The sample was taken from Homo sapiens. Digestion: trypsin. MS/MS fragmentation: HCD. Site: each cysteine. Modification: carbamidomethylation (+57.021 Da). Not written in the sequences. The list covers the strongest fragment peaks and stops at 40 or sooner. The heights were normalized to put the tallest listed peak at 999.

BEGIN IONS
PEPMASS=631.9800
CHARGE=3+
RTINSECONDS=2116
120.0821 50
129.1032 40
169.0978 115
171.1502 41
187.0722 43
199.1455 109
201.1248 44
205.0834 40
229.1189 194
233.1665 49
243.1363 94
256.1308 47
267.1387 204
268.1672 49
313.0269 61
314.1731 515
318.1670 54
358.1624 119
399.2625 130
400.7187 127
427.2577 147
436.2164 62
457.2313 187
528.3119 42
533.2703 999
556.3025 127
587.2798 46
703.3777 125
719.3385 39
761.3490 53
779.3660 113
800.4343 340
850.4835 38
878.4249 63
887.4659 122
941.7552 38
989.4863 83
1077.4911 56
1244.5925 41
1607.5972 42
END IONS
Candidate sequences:
1. FLQSSSEVESPAVPSSSR - fairly confident
Chemical formula: C80H128N22O31; Theoretical neutral mass: 1892.9116 Da; Error: +3.5 ppm; Intensity explained: 60%; Cleavages seen: 7 of 17; Taxon: Homo sapiens; Residues the ladder does not order: F1-E7, A12-V13, S15-R18
Ions assigned:
* 120.0821 = imm F
* 169.0978 = internal PA
* 201.1248 = internal EV-CO
* 229.1189 = internal EV
* 233.1665 = a2
* 256.1308 = internal SPA
* 267.1387 = y5++
* 268.1672 = internal PAV
* 358.1624 = internal EVE
* 400.7187 = y8++
* 436.2164 = y4
* 533.2703 = y5
* 703.3777 = y7
* 761.3490 = b7-H2O
* 779.3660 = b7
* 800.4343 = y8
* 878.4249 = b8
* 887.4659 = y9
* 1077.4911 = b10-NH3